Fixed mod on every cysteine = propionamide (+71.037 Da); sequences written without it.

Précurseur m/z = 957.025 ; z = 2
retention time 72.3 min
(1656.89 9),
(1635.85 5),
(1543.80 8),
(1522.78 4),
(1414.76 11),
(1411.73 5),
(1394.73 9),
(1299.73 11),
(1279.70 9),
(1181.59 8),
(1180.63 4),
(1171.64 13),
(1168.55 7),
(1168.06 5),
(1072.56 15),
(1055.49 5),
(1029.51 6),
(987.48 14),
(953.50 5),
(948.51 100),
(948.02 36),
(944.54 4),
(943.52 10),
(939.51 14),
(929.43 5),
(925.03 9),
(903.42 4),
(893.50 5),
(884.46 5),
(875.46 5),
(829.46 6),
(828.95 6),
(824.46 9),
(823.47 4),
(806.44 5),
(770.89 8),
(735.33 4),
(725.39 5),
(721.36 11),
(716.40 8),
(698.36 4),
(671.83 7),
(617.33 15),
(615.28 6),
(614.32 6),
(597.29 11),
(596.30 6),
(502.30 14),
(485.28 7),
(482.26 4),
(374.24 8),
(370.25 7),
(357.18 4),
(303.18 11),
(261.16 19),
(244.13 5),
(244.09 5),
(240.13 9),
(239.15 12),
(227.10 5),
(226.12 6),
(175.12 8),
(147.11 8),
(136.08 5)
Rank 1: QKLEDKVENLVDQLNK, probability 99%
Matched intensity: 70%
Cleavages seen: 13 of 15
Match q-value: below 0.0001
Order not shown by the fragments: Q1-K2, N9-L10
Fragment matches: 147.11 [y1]; 239.15 [b2-H2O]; 240.13 [b2-NH3]; 244.09 [int EN]; 244.13 [y2-NH3]; 261.16 [y2]; 357.18 [int ENL]; 370.25 [b3]; 374.24 [y3]; 482.26 [b4-NH3]; 485.28 [y4-NH3]; 502.30 [y4]; 596.30 [b5-H2O]; 597.29 [b5-NH3]; 614.32 [b5]; 617.33 [y5]; 716.40 [y6]; 725.39 [b6-NH3]; 823.47 [b7-H2O]; 824.46 [b7-NH3]; 828.95 [y14++]; 875.46 [b15-NH3++]; 943.52 [y8]; 948.02 [prec-H2O++]; 948.51 [prec-NH3++]; 953.50 [b8-NH3]; 1072.56 [y9]; 1171.64 [y10]; 1180.63 [b10-NH3]; 1279.70 [b11-NH3]; 1299.73 [y11]; 1394.73 [b12-NH3]; 1414.76 [y12]; 1522.78 [b13-NH3]; 1543.80 [y13]; 1635.85 [b14-NH3]; 1656.89 [y14]

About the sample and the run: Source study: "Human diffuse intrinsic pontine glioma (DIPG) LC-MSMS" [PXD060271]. Taxon: Homo sapiens. Digestion enzyme: trypsin. Measured on Q Exactive HF (HCD).